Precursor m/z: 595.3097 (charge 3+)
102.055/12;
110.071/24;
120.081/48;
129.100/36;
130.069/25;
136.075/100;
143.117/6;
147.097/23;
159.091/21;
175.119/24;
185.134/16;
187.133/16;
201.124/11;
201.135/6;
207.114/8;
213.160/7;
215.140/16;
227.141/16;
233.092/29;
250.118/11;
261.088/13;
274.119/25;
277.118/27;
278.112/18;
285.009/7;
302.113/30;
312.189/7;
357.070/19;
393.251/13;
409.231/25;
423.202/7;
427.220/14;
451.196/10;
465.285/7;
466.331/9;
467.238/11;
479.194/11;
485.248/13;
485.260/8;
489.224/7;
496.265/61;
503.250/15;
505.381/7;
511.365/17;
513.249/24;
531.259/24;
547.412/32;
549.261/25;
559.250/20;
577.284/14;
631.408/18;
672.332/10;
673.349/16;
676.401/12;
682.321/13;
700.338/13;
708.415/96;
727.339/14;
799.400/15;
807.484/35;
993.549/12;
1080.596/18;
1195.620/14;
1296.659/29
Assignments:
175.12: y1
409.23: y3
496.27: y4
708.42: y6
807.48: y7
993.55: y8
1080.60: y9
1195.62: y10
1296.66: y11
278.11: b2
261.09: b2-17
250.12: a2
312.19: internal PLT
427.22: internal PLTD
110.07: immonium H
136.08: immonium Y
159.09: immonium W
Likeliest peptide: YNPLTDSWVLVSPHR
Certainty: 0.99
Modifications: none | Error: +1.1 ppm | Share of listed intensity explained: 40%

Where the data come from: Protease: trypsin.